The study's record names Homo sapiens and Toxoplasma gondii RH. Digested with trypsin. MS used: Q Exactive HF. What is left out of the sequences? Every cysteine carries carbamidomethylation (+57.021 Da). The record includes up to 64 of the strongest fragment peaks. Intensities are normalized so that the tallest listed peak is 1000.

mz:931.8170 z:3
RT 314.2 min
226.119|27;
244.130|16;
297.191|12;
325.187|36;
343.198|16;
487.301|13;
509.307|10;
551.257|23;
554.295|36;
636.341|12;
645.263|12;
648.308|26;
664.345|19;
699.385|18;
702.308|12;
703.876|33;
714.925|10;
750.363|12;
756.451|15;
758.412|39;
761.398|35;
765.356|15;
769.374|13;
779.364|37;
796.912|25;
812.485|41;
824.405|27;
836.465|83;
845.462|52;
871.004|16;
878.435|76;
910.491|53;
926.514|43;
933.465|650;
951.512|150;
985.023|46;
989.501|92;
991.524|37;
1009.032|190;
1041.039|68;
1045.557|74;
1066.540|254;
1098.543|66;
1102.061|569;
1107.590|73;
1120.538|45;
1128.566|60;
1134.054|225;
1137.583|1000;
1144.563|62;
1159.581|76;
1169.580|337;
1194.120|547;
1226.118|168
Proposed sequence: AATVIAADDM[Oxidation]LLWALDRDSFTNIVR (prob. 90%)
Modifications: oxidation on M10
Formula: C123H197N33O39S
Calculated mass: 2792.4167 Da
Mass error: +4.5 ppm
Matched intensity: 78%
Bond coverage: 10 of 24
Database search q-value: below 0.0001
Source protein: cAMP-dependent protein kinase regulatory subunit (BN1205_089740, A0A0F7UTU3)
Protein positions: 214-238
Observed mass: 2792.429 Da
Order not fixed by the main ion series: A1-T3, D9-L12, A14-D16, R17-D18, S19-R25
Fragment assignments:
- 1137.583: y20-64^2
- 933.465: y8-18
- 1102.061: y19-64^2
- 1194.120: y21-64^2
- 1169.580: y20^2
- 1066.540: y18-64^2
- 1134.054: y19^2
- 1009.032: y17-64^2
- 1226.118: y21^2
- 836.465: y7
- 1107.590: y9
- 1041.039: y17^2
- 1098.543: y18^2
- 554.295: y9^2
- 325.187: b4-18
- 703.876: y12^2
- 226.119: b3-18
- 796.912: y13^2
- 343.198: b4
- 244.130: b3
- 509.307: b6-18